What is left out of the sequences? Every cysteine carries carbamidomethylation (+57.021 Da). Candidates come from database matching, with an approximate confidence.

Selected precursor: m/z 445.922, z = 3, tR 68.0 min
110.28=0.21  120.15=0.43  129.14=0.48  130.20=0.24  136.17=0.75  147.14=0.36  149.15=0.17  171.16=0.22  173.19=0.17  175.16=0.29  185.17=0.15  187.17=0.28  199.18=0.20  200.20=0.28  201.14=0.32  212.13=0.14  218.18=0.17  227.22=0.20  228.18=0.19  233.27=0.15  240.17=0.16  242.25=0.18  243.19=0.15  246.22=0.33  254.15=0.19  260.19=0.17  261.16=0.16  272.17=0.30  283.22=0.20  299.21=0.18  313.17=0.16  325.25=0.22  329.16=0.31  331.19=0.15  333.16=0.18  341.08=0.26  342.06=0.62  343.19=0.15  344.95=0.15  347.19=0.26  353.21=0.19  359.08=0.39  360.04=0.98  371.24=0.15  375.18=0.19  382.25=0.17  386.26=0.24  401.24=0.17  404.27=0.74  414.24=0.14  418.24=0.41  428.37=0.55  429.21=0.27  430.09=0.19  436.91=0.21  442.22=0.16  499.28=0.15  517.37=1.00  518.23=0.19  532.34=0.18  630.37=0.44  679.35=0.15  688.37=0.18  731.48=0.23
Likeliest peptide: IGAAEYTILGTVK (very strong)
Monoisotopic mass: 1334.7446 Da; Stretches of unproven order: I1-G2
Peak identities: 129.14 [y1-H2O] | 136.17 [Imm-Y] | 147.14 [y1] | 171.16 [b2] | 242.25 [b3] | 246.22 [y2] | 313.17 [b4] | 347.19 [y3] | 386.26 [y4-H2O] | 404.27 [y4] | 414.24 [a5] | 442.22 [b5] | 517.37 [y5] | 518.23 [y5 13C] | 630.37 [y6] | 688.37 [b7-H2O] | 731.48 [y7]

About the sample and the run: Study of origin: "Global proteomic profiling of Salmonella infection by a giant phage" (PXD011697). In terms of species, the sample is from Salmonella phage SPN3US. Sample details: material: cells; medium: M9CA medium with glucose. Enzymatic digestion was performed using trypsin. MS/MS acquired on Orbitrap Fusion Lumos. Fragment tolerance: 0.5 m/z.